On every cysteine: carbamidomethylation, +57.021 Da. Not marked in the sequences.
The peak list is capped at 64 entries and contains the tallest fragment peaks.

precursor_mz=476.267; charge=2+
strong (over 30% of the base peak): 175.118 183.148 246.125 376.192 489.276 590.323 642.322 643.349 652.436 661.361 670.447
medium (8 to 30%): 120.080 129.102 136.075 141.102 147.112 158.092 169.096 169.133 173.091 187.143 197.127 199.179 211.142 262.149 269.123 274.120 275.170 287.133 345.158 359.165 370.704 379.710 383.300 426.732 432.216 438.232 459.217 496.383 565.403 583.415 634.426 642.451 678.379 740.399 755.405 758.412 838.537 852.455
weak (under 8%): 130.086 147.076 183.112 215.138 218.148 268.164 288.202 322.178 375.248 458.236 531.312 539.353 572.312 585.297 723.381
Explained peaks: 147.112 = y1 +K, 275.170 = y2 +Q, 438.232 = y3 +Y, 585.297 = y4 +F, 642.322 = y5 +G, 755.405 = y6 +I, 852.455 = y7 +P, 426.732 = y7++, 197.127 = b2 +VP, 129.102 = y1-H2O, 130.086 = y1-NH3, 169.133 = a2, 120.080 = immonium F, 136.075 = immonium Y
Suggested sequence: VPIGFYQK
Match confidence: 0.99
Calculated monoisotopic mass: 950.5226 Da | Share of listed intensity explained: 19% | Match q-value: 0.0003 | Protein: Phosphorylase b kinase regulatory subunit alpha, skeletal muscle isoform (Phka1, P18826) | Residues: 1085-1092 | Species: Mus musculus | Observed mass: 950.519 Da | Residues whose order the peaks leave open: none

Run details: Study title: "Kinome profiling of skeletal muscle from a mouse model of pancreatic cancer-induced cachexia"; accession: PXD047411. The origin of the sample is Mus musculus. The sample: strain: C57BL/6J; material: quadriceps muscle; extract: multiplexed kinase inhibitor bead enrichment. The protease used was trypsin. The peptide ions were fragmented by HCD; the mass spectrometer was Q Exactive HF.